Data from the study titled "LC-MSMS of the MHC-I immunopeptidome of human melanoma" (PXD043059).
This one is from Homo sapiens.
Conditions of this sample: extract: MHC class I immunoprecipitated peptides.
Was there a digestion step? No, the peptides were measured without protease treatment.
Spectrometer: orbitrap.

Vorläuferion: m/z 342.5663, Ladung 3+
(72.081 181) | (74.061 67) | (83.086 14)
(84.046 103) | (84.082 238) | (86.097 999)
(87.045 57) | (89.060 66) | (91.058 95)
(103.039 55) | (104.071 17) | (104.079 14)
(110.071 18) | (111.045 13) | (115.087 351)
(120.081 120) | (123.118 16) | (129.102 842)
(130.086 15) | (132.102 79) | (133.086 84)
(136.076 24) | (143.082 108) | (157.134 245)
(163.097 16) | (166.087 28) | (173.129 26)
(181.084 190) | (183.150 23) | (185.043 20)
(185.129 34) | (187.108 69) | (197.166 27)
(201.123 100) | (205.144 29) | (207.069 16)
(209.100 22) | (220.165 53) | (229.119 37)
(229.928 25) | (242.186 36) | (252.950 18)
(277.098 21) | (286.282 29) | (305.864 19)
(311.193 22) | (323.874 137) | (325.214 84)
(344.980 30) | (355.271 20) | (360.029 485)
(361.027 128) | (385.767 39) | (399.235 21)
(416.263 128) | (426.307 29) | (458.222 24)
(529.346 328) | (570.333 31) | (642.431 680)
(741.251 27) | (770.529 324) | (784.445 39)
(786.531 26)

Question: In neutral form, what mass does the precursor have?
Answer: The m/z less the proton mass (1.00728), all multiplied by 3, is 1024.677 Da.

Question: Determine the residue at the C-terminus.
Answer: Leucine or isoleucine, symbol L/I.

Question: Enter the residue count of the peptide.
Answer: Residue count: 9.

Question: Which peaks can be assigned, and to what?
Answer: y_1 +L (132.10), y_3 +RQ (416.26), y_4 +I (529.35), y_5 +I (642.43), y_6 +K (770.53), y_6++ (385.77), b_2 +AA (143.08), y_3-NH3 (399.24), a_2 (115.09), int(AI-CO) (157.13), int(AI) (185.13), int(IK) (242.19), int(IKI) (355.27), int(AIKI) (426.31), immonium Q-NH3 (84.05), immonium K-NH3 (84.08), immonium L/I (86.10)

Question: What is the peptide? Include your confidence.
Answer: AAIKIIRQL
Reliability: confident, 99%

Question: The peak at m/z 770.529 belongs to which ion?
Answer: m/z 770.529 is labelled y_6, which refers to the last 6 residues (KIIRQL), charge 1+.